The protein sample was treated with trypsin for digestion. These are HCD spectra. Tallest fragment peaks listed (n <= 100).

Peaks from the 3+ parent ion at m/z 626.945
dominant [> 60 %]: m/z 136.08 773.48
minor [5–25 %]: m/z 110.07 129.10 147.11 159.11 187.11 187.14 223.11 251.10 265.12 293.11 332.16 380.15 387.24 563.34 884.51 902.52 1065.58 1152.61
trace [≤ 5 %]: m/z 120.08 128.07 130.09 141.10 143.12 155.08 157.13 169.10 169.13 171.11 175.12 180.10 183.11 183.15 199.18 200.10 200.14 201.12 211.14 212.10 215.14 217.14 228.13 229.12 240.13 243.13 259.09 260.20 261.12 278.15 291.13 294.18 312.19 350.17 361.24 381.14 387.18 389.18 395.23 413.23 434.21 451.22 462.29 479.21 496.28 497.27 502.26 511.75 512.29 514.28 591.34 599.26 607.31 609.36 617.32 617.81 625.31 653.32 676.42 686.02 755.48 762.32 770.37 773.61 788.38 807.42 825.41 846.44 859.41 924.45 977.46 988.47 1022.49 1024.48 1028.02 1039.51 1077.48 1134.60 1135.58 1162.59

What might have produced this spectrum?
HVQSM(+15.99)YEEAYSDYLK
How sure: 0.99

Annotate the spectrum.
Imm-H = 110.07, y1-H2O+ = 129.10, y1-NH3+ = 130.09, Imm-Y = 136.08, y1+ = 147.11, y2+ = 260.20, b5-H2O++ = 291.13, b4-H2O+ = 434.21, b5+ = 599.26, y5-H2O+ = 607.31, y5+ = 625.31, b6+ = 762.32, y6-H2O+ = 770.37, y6+ = 788.38, y7+ = 859.41
Likely interfering peptide: VSYEPITTTLK, charge 2, m/z 626.34; its peaks: b2+ = 187.11, b3+ = 350.17, y3+ = 361.24, y4+ = 462.29, b4+ = 479.21, y5+ = 563.34, y6+ = 676.42, y7+ = 773.48, y8+ = 902.52, y9+ = 1065.58, y10+ = 1152.61